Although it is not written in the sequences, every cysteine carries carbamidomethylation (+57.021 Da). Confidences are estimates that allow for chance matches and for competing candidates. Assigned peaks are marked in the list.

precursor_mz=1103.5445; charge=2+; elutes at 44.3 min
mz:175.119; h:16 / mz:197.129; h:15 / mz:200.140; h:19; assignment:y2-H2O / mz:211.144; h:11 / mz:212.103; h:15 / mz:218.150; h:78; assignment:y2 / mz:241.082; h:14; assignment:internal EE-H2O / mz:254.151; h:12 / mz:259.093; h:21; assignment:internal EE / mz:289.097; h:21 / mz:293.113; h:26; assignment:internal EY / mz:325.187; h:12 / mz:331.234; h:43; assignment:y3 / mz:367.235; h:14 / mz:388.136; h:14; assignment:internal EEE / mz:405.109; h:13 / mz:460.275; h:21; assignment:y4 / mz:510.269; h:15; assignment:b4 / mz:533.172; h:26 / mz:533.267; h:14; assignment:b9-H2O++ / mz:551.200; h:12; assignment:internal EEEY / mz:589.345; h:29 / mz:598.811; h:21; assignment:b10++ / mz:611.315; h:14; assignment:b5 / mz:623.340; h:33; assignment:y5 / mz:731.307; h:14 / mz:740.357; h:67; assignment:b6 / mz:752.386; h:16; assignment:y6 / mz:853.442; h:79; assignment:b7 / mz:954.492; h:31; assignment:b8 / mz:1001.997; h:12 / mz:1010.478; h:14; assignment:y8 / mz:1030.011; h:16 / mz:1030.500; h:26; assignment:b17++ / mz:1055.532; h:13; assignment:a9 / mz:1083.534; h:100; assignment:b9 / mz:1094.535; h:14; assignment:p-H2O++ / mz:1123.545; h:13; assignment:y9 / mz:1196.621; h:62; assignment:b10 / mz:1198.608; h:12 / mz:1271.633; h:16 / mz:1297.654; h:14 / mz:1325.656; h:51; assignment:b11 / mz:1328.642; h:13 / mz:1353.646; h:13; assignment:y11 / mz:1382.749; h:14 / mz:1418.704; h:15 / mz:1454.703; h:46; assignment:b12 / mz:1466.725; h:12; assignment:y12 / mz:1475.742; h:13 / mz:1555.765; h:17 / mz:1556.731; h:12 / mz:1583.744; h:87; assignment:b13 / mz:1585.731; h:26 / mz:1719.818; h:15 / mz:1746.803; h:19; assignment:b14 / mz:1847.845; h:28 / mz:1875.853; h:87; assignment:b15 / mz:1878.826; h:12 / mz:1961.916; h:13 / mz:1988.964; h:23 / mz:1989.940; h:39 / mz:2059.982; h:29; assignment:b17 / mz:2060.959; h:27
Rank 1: (-17.03)-QREITEITEIEEEYEIAK
Match probability: 99%
Mods: cyclisation to pyroglutamate on the N-terminus | Precursor mass error: +2.5 ppm | Explained intensity: 68% | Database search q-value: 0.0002

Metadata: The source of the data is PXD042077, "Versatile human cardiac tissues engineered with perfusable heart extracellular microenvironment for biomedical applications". Species: Sus scrofa domesticus. Conditions of this sample: material: decellularized heart extracellular matrix hydrogel. Proteins were subjected to digestion with trypsin. The instrument in this experiment was Q Exactive HF; ions were fragmented by HCD.